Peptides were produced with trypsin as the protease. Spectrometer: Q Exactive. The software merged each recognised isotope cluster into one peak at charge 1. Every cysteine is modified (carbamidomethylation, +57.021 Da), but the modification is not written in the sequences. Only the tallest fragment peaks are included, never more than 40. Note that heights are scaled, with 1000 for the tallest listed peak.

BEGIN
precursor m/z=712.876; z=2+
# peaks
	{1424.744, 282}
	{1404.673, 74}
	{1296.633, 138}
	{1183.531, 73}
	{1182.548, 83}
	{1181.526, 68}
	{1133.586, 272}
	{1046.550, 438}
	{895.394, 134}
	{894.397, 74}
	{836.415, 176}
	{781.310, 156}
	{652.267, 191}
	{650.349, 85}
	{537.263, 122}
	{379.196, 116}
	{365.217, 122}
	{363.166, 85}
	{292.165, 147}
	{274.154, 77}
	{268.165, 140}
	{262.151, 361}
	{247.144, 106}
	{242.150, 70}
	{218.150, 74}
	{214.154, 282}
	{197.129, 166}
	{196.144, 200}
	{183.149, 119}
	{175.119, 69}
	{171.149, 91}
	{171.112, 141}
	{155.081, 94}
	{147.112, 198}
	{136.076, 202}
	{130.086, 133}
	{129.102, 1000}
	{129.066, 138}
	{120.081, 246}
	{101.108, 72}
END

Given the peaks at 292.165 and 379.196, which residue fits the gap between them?
That is a gap of 87.031, so it matches serine (S) (residue mass 87.032).

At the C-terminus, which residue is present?
Lysine (K).

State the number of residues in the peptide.
Length: 13 residues.

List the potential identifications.
KYSPIGELGDFAK
Chance of being right: 0.99

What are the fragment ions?
101.108 → a1
120.081 → imm F
129.102 → y1-H2O
130.086 → y1-NH3
136.076 → imm Y
147.112 → y1
218.150 → y2
268.165 → internal PIG
274.154 → b2-H2O
292.165 → b2
365.217 → y3
379.196 → b3
537.263 → y5
650.349 → y6
836.415 → y8
1046.550 → y10
1133.586 → y11
1296.633 → y12
1424.744 → prec

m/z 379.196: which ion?
The signal at m/z 379.196 is annotated b3: the first 3 residues (KYS), charge 1+.

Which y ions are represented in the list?
y1, y2, y3, y5, y6, y8, y10, y11 and y12.

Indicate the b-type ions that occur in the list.
b2 and b3.

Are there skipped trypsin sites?
Yes, 1; the enzyme did not cut after K1.